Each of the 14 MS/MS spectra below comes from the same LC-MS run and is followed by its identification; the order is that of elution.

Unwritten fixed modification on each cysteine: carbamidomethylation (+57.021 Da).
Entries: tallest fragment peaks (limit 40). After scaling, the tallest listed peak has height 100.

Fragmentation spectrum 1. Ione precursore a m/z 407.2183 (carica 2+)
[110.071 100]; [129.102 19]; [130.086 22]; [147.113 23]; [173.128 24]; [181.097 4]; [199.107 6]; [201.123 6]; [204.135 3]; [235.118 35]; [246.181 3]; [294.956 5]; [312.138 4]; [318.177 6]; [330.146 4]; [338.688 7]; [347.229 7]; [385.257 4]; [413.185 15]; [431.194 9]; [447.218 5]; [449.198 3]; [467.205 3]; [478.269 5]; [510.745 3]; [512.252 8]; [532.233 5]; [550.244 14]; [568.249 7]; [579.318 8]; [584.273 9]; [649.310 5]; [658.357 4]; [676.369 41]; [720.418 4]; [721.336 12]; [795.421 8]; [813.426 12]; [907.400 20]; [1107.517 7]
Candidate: HPVSM[Oxidation]VK, 98%
Labelled peaks:
* 110.071 = immonium H
* 129.102 = y1-H2O
* 130.086 = y1-NH3
* 147.113 = y1
* 235.118 = b2
* 246.181 = y2
* 338.688 = y6++
* 431.194 = int. PVSM[Oxidation]
* 550.244 = b5-H2O
* 568.249 = b5
* 579.318 = y5
* 649.310 = b6-H2O
* 658.357 = y6-H2O
* 676.369 = y6
* 813.426 = prec

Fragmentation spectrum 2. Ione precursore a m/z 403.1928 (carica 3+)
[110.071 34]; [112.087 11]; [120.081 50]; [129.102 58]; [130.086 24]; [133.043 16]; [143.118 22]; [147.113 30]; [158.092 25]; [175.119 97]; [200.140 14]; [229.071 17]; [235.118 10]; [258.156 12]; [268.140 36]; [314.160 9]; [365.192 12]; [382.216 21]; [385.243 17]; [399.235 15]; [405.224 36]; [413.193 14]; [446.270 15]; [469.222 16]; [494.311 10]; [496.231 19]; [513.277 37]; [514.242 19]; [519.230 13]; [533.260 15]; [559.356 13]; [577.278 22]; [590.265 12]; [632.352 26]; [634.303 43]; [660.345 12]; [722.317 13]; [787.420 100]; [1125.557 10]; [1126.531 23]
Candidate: QRPQGGDFM[Oxidation]R, 90%
Labelled peaks:
* 112.087 = immonium R-NH3
* 120.081 = immonium F
* 158.092 = y1-NH3
* 175.119 = y1
* 235.118 = y3++
* 258.156 = y2-CH4SO
* 268.140 = b2-NH3
* 365.192 = b3-NH3
* 382.216 = b3
* 405.224 = y3-CH4SO
* 469.222 = y3
* 722.317 = b7-NH3

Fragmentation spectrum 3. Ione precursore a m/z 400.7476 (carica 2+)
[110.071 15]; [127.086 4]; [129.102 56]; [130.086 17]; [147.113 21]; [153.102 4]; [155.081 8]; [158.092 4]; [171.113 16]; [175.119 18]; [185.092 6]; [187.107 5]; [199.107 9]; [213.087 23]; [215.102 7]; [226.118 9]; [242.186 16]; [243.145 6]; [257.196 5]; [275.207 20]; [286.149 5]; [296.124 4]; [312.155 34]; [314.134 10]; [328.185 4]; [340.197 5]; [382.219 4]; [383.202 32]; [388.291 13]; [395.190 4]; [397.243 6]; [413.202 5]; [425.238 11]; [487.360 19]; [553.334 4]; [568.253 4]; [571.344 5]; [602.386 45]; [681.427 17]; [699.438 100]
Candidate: TPDVLKK, 99%
Labelled peaks:
* 129.102 = y1-H2O
* 130.086 = y1-NH3
* 147.113 = y1
* 171.113 = a2
* 185.092 = int. PD-CO
* 187.107 = int. DV-CO
* 199.107 = b2
* 213.087 = int. PD
* 215.102 = int. DV
* 242.186 = int. LK
* 257.196 = y2-H2O
* 275.207 = y2
* 296.124 = b3-H2O
* 312.155 = int. PDV
* 314.134 = b3
* 328.185 = int. DVL
* 388.291 = y3
* 395.190 = b4-H2O
* 413.202 = b4
* 425.238 = int. PDVL
* 487.360 = y4
* 553.334 = int. PDVLK
* 602.386 = y5
* 681.427 = y6-H2O
* 699.438 = y6

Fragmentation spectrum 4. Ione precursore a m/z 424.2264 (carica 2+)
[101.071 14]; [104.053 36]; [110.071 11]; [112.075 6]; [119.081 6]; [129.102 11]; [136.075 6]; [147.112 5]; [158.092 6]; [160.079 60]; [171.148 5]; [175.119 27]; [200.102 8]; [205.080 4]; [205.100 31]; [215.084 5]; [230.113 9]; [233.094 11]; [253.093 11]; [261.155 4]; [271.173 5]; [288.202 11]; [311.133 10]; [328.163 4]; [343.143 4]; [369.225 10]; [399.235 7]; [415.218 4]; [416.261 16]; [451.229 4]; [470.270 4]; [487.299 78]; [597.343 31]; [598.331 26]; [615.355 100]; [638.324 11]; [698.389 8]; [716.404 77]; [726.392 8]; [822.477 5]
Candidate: MTQAQLR, 99%
Labelled peaks:
* 101.071 = immonium Q
* 104.053 = immonium M
* 158.092 = y1-NH3
* 175.119 = y1
* 200.102 = int. QA
* 205.100 = a2
* 215.084 = b2-H2O
* 230.113 = int. TQ
* 233.094 = b2
* 271.173 = y2-NH3
* 288.202 = y2
* 328.163 = int. QAQ
* 343.143 = b3-H2O
* 399.235 = y3-NH3
* 415.218 = prec-H2O++
* 416.261 = y3
* 470.270 = y4-NH3
* 487.299 = y4
* 598.331 = y5-NH3
* 615.355 = y5
* 698.389 = y6-H2O
* 716.404 = y6

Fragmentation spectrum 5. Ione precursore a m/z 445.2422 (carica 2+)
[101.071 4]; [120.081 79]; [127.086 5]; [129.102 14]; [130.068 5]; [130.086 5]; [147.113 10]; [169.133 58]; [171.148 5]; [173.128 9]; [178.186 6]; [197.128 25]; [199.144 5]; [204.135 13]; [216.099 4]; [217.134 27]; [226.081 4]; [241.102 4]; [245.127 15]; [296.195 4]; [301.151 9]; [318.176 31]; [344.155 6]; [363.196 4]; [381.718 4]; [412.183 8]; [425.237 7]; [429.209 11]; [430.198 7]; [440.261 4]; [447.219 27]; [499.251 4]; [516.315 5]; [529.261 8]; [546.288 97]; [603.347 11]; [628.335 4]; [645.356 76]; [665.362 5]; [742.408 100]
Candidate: FPVVENGK, 99%
Labelled peaks:
* 120.081 = immonium F
* 129.102 = y1-H2O
* 130.086 = y1-NH3
* 147.113 = y1
* 169.133 = int. PV-CO
* 171.148 = int. VV-CO
* 197.128 = int. PV
* 199.144 = int. VV
* 204.135 = y2
* 217.134 = a2
* 245.127 = b2
* 296.195 = int. PVV
* 301.151 = y3-NH3
* 318.176 = y3
* 363.196 = y7-NH3++
* 425.237 = int. PVVE
* 429.209 = y4-H2O
* 447.219 = y4
* 529.261 = y5-NH3
* 546.288 = y5
* 645.356 = y6
* 742.408 = y7

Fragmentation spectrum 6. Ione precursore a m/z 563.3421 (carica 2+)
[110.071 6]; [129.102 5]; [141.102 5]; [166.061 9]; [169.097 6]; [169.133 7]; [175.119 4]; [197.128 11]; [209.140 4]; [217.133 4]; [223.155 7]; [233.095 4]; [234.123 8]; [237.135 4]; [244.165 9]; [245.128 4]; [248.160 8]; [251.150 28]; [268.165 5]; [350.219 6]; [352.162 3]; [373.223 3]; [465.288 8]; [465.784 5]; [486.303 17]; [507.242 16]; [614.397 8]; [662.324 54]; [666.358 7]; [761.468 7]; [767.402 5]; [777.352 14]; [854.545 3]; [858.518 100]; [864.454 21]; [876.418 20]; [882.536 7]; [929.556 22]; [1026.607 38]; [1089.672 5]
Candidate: VPAPFKPITR, 99%
Labelled peaks:
* 141.102 = int. PA-CO
* 169.097 = int. PA
* 169.133 = a2
* 175.119 = y1
* 197.128 = b2
* 217.133 = int. PF-CO
* 245.128 = int. PF
* 268.165 = b3
* 373.223 = int. PFK
* 486.303 = y4
* 614.397 = y5
* 761.468 = y6
* 858.518 = y7
* 929.556 = y8
* 1026.607 = y9

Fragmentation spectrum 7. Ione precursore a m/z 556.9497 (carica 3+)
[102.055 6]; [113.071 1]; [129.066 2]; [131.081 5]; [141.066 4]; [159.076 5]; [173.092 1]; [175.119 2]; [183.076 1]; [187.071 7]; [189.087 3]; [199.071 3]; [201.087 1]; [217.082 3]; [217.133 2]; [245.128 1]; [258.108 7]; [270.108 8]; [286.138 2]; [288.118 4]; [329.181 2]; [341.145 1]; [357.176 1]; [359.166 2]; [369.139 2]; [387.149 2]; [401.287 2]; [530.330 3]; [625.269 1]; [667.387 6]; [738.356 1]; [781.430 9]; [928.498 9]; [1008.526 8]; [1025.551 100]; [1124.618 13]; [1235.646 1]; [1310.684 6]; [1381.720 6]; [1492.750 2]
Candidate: ASEAGEVPFNHEILR, 99%
Labelled peaks:
* 102.055 = immonium E
* 129.066 = int. AG
* 131.081 = a2
* 141.066 = b2-H2O
* 159.076 = b2
* 173.092 = int. EA-CO
* 175.119 = y1
* 183.076 = int. EA-H2O
* 187.071 = int. GE
* 189.087 = int. SE-CO
* 199.071 = int. SE-H2O
* 201.087 = int. EA
* 217.082 = int. SE
* 217.133 = int. PF-CO
* 245.128 = int. PF
* 258.108 = int. EAG
* 270.108 = b3-H2O
* 286.138 = int. GEV
* 288.118 = b3
* 341.145 = b4-H2O
* 357.176 = int. AGEV
* 387.149 = int. EAGE
* 401.287 = y3
* 530.330 = y4
* 625.269 = int. PFNHE
* 667.387 = y5
* 738.356 = int. PFNHEI
* 781.430 = y6
* 928.498 = y7
* 1008.526 = y8-NH3
* 1025.551 = y8
* 1124.618 = y9
* 1235.646 = y10-H2O
* 1310.684 = y11
* 1381.720 = y12
* 1492.750 = y13-H2O

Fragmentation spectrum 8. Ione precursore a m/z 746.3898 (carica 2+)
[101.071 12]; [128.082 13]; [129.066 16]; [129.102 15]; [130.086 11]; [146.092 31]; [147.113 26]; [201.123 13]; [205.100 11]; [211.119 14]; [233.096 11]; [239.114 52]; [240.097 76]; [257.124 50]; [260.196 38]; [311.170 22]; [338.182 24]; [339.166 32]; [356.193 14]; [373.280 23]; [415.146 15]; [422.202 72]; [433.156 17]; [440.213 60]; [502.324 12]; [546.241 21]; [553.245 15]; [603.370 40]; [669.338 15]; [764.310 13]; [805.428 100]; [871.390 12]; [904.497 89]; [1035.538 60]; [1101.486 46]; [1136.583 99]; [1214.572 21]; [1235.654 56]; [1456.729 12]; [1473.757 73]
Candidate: QQVTMVSDTEILK, 99%
Labelled peaks:
* 101.071 = a1
* 129.102 = y1-H2O
* 130.086 = y1-NH3
* 147.113 = y1
* 201.123 = int. VT
* 205.100 = int. TM-CO
* 233.096 = int. TM
* 239.114 = b2-H2O
* 240.097 = b2-NH3
* 257.124 = b2
* 260.196 = y2
* 338.182 = b3-H2O
* 339.166 = b3-NH3
* 356.193 = b3
* 373.280 = y3
* 433.156 = int. SDTE
* 440.213 = b4-NH3
* 502.324 = y4
* 603.370 = y5
* 669.338 = b6-H2O
* 805.428 = y7
* 871.390 = b8-H2O
* 904.497 = y8
* 1035.538 = y9
* 1101.486 = b10-H2O
* 1136.583 = y10
* 1214.572 = b11-H2O
* 1235.654 = y11

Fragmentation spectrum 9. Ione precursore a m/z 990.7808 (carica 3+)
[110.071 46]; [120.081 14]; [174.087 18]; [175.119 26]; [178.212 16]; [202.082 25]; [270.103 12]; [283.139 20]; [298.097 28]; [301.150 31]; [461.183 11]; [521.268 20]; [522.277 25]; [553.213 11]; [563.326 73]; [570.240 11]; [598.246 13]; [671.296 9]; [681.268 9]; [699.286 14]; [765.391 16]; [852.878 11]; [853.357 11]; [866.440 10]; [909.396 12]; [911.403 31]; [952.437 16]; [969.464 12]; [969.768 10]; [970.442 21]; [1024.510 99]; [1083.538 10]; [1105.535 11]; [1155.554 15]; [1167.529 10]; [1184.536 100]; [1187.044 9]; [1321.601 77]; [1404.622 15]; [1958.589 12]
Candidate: NSVCHTATVIANSFM[Oxidation]HCGTTSDQFLR, 99%
Labelled peaks:
* 110.071 = immonium H
* 120.081 = immonium F
* 174.087 = a2
* 175.119 = y1
* 202.082 = b2
* 270.103 = int. CH-CO
* 283.139 = b3-H2O
* 298.097 = int. CH
* 301.150 = b3
* 461.183 = b4
* 563.326 = y4
* 598.246 = b5
* 671.296 = a6
* 681.268 = b6-H2O
* 699.286 = b6
* 765.391 = y6
* 853.357 = b8-H2O
* 866.440 = y7
* 952.437 = b9-H2O
* 970.442 = b9
* 1024.510 = y9
* 1083.538 = b10
* 1167.529 = y10-NH3
* 1184.536 = y10
* 1187.044 = y21++
* 1321.601 = y11

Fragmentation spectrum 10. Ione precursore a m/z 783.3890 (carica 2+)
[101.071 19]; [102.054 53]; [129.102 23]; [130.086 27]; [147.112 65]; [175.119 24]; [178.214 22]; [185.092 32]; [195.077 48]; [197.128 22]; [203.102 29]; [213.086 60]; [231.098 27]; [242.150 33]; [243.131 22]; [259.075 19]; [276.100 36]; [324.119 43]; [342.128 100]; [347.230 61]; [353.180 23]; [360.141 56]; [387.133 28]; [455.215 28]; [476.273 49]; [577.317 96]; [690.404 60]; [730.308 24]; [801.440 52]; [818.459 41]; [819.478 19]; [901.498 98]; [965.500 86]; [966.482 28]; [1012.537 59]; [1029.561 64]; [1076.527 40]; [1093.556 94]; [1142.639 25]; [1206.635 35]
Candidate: ETELQM[Oxidation]QLTESLK, 99%
Labelled peaks:
* 101.071 = immonium Q
* 102.054 = a1
* 129.102 = y1-H2O
* 130.086 = y1-NH3
* 147.112 = y1
* 203.102 = a2
* 213.086 = b2-H2O
* 231.098 = b2
* 242.150 = int. LQ
* 276.100 = int. QM[Oxidation]
* 342.128 = b3-H2O
* 347.230 = y3
* 360.141 = b3
* 455.215 = b4-H2O
* 476.273 = y4
* 577.317 = y5
* 690.404 = y6
* 730.308 = b6-H2O
* 801.440 = y7-NH3
* 818.459 = y7
* 901.498 = y8-CH4SO
* 965.500 = y8
* 1029.561 = y9-CH4SO
* 1076.527 = y9-NH3
* 1093.556 = y9
* 1142.639 = y10-CH4SO
* 1206.635 = y10

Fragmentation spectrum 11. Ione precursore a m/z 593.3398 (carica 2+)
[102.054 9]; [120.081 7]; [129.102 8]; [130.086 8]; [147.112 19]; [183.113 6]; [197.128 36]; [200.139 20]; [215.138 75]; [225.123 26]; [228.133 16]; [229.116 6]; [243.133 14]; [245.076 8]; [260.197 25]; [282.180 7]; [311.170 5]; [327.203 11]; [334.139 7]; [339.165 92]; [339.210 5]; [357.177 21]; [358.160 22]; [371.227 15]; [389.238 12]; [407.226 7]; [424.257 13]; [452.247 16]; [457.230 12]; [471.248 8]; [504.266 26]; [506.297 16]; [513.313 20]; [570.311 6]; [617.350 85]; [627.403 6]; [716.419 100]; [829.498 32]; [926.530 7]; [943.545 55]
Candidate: ELNLVLDEIK, 99%
Labelled peaks:
* 102.054 = a1
* 129.102 = y1-H2O
* 130.086 = y1-NH3
* 147.112 = y1
* 200.139 = int. LN-CO
* 215.138 = a2
* 225.123 = b2-H2O
* 228.133 = int. LN
* 229.116 = int. LD
* 243.133 = b2
* 245.076 = int. DE
* 260.197 = y2
* 327.203 = int. NLV
* 339.165 = b3-H2O
* 357.177 = b3
* 358.160 = int. LDE
* 371.227 = y3-H2O
* 389.238 = y3
* 452.247 = b4-H2O
* 457.230 = int. VLDE
* 471.248 = int. LDEI
* 504.266 = y4
* 617.350 = y5
* 716.419 = y6
* 829.498 = y7
* 943.545 = y8

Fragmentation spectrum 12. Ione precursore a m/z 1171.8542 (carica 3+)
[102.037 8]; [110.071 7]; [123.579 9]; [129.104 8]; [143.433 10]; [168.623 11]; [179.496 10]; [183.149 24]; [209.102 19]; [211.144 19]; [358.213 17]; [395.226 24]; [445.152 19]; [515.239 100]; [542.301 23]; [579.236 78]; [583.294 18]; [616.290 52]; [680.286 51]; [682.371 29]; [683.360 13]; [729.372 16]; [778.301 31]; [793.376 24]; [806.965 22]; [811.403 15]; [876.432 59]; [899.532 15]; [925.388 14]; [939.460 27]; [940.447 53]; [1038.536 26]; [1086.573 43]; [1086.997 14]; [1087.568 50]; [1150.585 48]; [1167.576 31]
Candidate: HAQFVVEQVESYDEAGDSDEQPIFLTPCM[Oxidation]R, 90%
Labelled peaks:
* 110.071 = immonium H
* 183.149 = int. PI-CO
* 209.102 = b2
* 211.144 = int. PI
* 358.213 = int. PIF
* 515.239 = y4-CH4SO
* 579.236 = y4
* 583.294 = b5
* 616.290 = y5-CH4SO
* 680.286 = y5
* 682.371 = b6
* 729.372 = y6-CH4SO
* 793.376 = y6
* 811.403 = b7
* 876.432 = y7-CH4SO
* 939.460 = b8
* 940.447 = y7
* 1038.536 = b9
* 1086.573 = y9-CH4SO
* 1087.568 = y9-CH4SO 13C
* 1150.585 = y9
* 1167.576 = b10

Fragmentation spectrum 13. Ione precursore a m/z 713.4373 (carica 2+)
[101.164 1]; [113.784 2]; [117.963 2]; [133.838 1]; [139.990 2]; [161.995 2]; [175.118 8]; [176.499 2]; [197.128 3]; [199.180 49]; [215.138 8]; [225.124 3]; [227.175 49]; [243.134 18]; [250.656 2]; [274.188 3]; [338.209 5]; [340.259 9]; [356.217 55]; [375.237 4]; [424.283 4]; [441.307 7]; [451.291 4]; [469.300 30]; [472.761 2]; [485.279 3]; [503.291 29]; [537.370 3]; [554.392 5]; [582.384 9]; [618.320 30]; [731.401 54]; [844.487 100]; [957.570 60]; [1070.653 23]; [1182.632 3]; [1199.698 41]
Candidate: LLELILLDQTVR, 99%
Labelled peaks:
* 175.118 = y1
* 199.180 = a2
* 215.138 = int. LE-CO
* 225.124 = int. LE-H2O
* 227.175 = b2
* 243.134 = int. LE
* 274.188 = y2
* 338.209 = b3-H2O
* 340.259 = int. LIL
* 356.217 = b3
* 375.237 = y3
* 441.307 = a4
* 451.291 = b4-H2O
* 469.300 = b4
* 485.279 = y4-H2O
* 503.291 = y4
* 554.392 = a5
* 582.384 = b5
* 618.320 = y5
* 731.401 = y6
* 844.487 = y7
* 957.570 = y8
* 1070.653 = y9
* 1199.698 = y10

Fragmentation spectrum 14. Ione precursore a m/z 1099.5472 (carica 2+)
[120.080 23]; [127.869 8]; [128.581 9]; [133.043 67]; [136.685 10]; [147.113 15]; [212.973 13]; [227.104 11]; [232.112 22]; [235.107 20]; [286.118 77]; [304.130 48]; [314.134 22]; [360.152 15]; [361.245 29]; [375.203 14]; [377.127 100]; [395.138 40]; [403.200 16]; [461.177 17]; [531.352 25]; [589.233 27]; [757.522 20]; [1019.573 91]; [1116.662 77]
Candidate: FSCVPESM[Oxidation]QPFDLLGITIK, 90%
Labelled peaks:
* 120.080 = immonium F
* 133.043 = immonium C(cam)
* 147.113 = y1
* 227.104 = int. PE
* 235.107 = b2
* 314.134 = int. PES
* 361.245 = y3
* 377.127 = b3-H2O
* 395.138 = b3
* 531.352 = y5
* 589.233 = int. PESM[Oxidation]Q
* 757.522 = y7
* 1116.662 = y10

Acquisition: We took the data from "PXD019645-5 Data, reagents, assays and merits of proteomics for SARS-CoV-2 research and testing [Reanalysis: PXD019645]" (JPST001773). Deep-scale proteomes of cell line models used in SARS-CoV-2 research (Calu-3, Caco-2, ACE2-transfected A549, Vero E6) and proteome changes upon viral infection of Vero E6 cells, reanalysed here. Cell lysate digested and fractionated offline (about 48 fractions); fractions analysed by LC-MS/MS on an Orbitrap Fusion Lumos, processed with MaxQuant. Peptides were generated by digestion with trypsin. Data were collected on Orbitrap Fusion Lumos.